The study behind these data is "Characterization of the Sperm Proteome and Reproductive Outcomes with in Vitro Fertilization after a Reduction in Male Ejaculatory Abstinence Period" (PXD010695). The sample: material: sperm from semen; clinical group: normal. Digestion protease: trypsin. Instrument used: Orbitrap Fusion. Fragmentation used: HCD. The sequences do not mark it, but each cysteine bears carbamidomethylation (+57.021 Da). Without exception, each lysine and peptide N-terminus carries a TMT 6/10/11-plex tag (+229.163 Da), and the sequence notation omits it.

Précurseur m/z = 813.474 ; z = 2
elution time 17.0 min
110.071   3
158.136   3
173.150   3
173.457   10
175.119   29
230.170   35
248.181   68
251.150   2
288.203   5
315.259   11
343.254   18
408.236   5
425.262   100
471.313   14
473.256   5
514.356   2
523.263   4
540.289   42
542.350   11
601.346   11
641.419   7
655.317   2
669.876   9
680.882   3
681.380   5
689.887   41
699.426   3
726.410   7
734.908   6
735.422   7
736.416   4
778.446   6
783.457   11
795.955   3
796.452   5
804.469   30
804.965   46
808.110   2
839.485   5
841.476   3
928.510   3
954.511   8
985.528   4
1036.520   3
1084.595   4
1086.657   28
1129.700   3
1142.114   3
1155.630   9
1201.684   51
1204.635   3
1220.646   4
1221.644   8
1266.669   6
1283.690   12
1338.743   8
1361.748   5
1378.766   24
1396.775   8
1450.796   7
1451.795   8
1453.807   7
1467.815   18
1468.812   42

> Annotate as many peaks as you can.
ion	m/z
immonium H	110.071
y1	175.119
intact tag	230.170
HL internal	251.150
y2	288.203
y3-17	408.236
y3	425.262
y4-17	523.263
y4	540.289
b6^2+	601.346
y5	655.317
b7^2+	669.876
b8^2+	726.410
precursor-18^2+	804.469
precursor-17^2+	804.965
b5	1086.657
b6	1201.684
b7	1338.743
b8	1451.795

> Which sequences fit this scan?
RKPMDDHLR [90%]

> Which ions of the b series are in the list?
b5, b6, b7 and b8.

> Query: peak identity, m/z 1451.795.
Peak at m/z 1451.795, assigned b8: the first 8 residues (RKPMDDHL), charge 1+.

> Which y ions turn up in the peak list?
y1, y2, y3, y4 and y5.

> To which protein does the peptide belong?
Centrosomal protein 20 (CEP20, Q96NB1), residues 146 to 154.